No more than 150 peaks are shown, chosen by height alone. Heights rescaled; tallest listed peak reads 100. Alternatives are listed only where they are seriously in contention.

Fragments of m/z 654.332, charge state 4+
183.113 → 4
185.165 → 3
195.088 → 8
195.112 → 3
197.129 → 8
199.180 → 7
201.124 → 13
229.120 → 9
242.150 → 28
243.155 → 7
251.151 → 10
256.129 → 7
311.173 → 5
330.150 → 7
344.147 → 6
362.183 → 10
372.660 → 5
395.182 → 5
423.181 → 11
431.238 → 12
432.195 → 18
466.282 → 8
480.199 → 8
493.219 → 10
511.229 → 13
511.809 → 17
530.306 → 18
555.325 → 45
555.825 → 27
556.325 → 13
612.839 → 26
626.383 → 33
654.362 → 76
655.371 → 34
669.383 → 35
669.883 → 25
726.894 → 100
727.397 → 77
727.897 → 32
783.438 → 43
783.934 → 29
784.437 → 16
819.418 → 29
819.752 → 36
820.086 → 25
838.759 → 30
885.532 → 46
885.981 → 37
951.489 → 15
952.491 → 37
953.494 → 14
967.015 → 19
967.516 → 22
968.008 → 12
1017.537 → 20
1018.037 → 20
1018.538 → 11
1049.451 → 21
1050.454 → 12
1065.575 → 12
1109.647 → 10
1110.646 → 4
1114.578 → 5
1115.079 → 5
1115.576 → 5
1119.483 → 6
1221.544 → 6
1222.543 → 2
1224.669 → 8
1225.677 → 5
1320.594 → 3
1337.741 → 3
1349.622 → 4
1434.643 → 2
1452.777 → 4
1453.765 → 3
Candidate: TGPMGHTYGFIDLDSHAEALRVVK, near certain
PTMs: none | Chemical formula: C116H180N32O35S | Monoisotopic mass: 2613.3010 Da | Intensity explained: 59% | Cleavages seen: 12 of 23 | Stretches of unproven order: T1-G2, G5-H6, G9-F10, H16-K24
Labelled peaks: 726.894 y13(2+), 727.397 y13(2+)+i, 555.325 y10(2+), 783.438 y14(2+), 819.752 y22(3+)+i, 669.383 y12(2+), 727.897 y13(2+)+2i, 819.418 y22(3+), 783.934 y14(2+)+i, 555.825 y10(2+)+i, 612.839 y11(2+), 820.086 y22(3+)+2i, 669.883 y12(2+)+i, 967.516 y17(2+)+i, 1049.451 b10, 1018.037 y18(2+)+i, 1017.537 y18(2+), 967.015 y17(2+), 511.809 y9(2+), 784.437 y14(2+)+2i, 201.124 int ID-28, 556.325 y10(2+)+2i, 1050.454 b10+i, 423.181 b8(2+), 1018.538 y18(2+)+2i, 1109.647 y10, 229.120 int ID, 195.088 int GH, 1224.669 y11, 256.129 b3, 344.147 int DLD, 1114.578 y20(2+), 1115.079 y20(2+)+i, 1115.576 y20(2+)+2i, 1225.677 y11+i, 1110.646 y10+i, 1452.777 y13

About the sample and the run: The sample was prepared from Mus musculus. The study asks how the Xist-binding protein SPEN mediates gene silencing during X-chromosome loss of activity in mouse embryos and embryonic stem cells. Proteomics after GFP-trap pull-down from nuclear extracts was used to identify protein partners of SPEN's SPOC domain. Conditions of this sample: material: nuclear extract; extract: GFP-trap immunoprecipitate. The protease used was trypsin. The instrument in this experiment was Q Exactive HF-X; ions were fragmented by HCD.